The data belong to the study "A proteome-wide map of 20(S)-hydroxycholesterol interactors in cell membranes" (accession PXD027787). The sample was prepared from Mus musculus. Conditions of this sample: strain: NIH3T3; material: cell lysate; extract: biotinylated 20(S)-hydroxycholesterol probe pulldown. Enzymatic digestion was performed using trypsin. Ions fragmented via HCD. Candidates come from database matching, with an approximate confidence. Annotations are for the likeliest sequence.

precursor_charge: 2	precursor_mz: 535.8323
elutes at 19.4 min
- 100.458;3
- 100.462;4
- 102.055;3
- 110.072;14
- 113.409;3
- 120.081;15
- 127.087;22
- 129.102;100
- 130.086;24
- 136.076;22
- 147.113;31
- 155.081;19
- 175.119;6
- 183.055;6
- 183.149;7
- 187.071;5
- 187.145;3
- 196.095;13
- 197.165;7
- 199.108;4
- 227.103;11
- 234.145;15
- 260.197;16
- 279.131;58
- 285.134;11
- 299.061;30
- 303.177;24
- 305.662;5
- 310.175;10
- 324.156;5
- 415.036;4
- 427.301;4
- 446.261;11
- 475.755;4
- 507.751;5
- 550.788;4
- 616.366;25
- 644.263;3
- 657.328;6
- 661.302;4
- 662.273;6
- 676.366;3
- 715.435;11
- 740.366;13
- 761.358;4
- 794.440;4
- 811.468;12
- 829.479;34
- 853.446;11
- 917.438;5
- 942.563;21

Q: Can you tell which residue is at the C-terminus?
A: K = lysine.

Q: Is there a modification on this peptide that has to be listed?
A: No modification to report.

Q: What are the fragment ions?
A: {"y1 +K": 147.11, "y2 +I": 260.20, "y4 +GE": 446.26, "y6 +GI": 616.37, "y7 +V": 715.44, "y8 +N": 829.48, "y9 +I": 942.56, "b8": 811.47, "y1-H2O": 129.10, "y1-NH3": 130.09, "b8-NH3": 794.44, "imm E": 102.06}

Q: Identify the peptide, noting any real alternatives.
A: KINVGIGEIK (confidence 99%)